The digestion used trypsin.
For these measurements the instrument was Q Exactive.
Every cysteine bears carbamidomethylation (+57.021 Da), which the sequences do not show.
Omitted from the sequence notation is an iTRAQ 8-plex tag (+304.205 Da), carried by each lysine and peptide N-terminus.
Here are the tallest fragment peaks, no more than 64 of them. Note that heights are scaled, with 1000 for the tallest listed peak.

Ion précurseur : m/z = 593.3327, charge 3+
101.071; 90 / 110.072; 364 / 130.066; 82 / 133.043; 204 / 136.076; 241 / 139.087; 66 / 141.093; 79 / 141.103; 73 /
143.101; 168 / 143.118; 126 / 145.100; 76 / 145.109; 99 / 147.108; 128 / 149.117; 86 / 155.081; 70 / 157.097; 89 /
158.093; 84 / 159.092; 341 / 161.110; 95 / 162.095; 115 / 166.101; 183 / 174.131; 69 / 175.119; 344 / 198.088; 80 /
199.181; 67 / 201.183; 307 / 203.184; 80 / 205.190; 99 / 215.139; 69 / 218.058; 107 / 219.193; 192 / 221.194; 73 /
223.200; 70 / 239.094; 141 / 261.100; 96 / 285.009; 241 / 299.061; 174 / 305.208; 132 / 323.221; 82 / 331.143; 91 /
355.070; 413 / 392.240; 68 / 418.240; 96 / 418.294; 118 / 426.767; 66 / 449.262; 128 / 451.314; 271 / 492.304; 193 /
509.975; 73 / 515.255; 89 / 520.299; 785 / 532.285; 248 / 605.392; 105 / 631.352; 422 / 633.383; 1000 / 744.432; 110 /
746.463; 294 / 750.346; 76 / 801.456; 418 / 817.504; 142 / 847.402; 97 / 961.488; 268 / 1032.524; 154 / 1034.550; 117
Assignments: 175.119 y1, 418.240 y4, 532.285 y5, 631.352 y6, 744.432 y7, 801.456 y8, 961.488 y9, 1032.524 y10, 392.240 b1, 449.262 b2, 520.299 b3, 633.383 b4, 746.463 b5, 817.504 b6, 1034.550 b8, 158.093 y1-NH3, 515.255 y5-NH3, 492.304 a3, 605.392 a4, 157.097 int(GV), 218.058 int(CG), 331.143 int(CGI), 133.043 immonium C(cam)
Best hit: SGALLACGIVNSGVR
Confidence in the match: almost certain
Monoisotopic mass: 1776.9823 Da; Precursor mass error: -3.4 ppm; Matched intensity: 50%; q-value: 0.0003